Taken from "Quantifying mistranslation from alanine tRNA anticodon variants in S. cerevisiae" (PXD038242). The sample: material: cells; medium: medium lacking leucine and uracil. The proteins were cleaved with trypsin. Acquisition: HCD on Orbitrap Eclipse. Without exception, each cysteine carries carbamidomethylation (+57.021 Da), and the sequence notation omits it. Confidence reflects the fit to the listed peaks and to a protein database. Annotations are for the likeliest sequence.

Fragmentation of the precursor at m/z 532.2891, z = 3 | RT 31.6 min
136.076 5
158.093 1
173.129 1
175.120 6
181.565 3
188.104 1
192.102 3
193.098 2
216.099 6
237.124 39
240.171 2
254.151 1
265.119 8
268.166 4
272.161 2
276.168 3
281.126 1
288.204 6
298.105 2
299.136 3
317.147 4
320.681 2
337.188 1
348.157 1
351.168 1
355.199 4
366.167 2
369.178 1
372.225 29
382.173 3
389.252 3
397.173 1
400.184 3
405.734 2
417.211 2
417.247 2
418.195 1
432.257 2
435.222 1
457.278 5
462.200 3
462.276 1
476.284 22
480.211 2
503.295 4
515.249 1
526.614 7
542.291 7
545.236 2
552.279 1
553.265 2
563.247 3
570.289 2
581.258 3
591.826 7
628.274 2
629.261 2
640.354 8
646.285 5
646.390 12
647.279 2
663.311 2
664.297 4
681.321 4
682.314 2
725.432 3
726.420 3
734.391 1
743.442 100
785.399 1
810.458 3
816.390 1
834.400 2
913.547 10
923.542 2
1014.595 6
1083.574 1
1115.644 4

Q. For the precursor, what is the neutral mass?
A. Take the m/z, subtract 1.00728, multiply what remains by 3, and you get 1593.845 Da.

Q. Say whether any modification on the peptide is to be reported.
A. Yes; acetylation on K7 and acetylation on K9.

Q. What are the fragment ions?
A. y1 +R at 175.120 | y2 +T at 276.168 | y3 +I at 389.252 | y4 +S at 476.284 | y5 +K[Acetyl] at 646.390 | y6 +P at 743.442 | y6++ at 372.225 | y7 +K[Acetyl] at 913.547 | y7++ at 457.278 | y8 +T at 1014.595 | y9 +T at 1115.644 | b2 +TY at 265.119 | b3 +T at 366.167 | b4 +N at 480.211 | b5 +T at 581.258 | y1-NH3 at 158.093 | y6-H2O at 725.432 | y6-NH3 at 726.420 | b3-H2O at 348.157 | b4-H2O at 462.200 | b5-H2O at 563.247 | b6-H2O at 664.297 | b7-H2O at 834.400 | b7-NH3++ at 418.195 | a2 at 237.124 | a5 at 553.265 | parent-NH3+++ at 526.614 | internal-TN-CO at 188.104 | internal-TN at 216.099 | internal-K[Acetyl]P-CO at 240.171 | internal-TK[Acetyl]-H2O at 254.151 | internal-K[Acetyl]P at 268.166 | internal-TK[Acetyl] at 272.161 | internal-TNT-H2O at 299.136 | internal-TNT at 317.147 | internal-PK[Acetyl]S-H2O at 337.188 | internal-PK[Acetyl]S at 355.199 | imm Y at 136.076

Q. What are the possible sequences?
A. TYTNTTK[Acetyl]PK[Acetyl]SITR
Confidence: very likely, 90%